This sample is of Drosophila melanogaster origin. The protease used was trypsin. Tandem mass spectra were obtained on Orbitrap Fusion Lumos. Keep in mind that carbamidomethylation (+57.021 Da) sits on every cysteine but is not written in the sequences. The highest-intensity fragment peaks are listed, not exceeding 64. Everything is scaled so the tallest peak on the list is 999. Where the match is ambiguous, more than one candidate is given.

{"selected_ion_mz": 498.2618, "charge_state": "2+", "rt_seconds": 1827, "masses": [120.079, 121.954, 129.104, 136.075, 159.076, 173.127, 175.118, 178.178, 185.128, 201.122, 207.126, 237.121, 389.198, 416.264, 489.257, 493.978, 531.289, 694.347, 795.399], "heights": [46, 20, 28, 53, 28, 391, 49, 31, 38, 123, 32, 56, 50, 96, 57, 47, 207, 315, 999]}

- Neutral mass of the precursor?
  Using (m/z − 1.00728) × 2, the mass is 994.509 Da.

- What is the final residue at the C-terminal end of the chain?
  Arginine (R).

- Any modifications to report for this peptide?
  Negative.

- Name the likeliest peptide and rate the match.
  SLTYDLQR, 0.99

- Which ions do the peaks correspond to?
  175.118 [y1], 416.264 [y3], 531.289 [y4], 694.347 [y5], 795.399 [y6], 201.122 [b2], 389.198 [y6-18(2+)], 173.127 [a2], 489.257 [prec-18(2+)], 136.075 [imm Y]

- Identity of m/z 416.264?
  Ion: y3. m/z: 416.264. Corresponds to the last 3 residues (LQR), charge 1+.

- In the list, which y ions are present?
  y1, y3, y4, y5 and y6.

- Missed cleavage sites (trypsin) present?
  Missed cleavages: none.

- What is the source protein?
  Tumor suppressor protein 101 (TSG101, Q9VVA7), residues 35 to 42.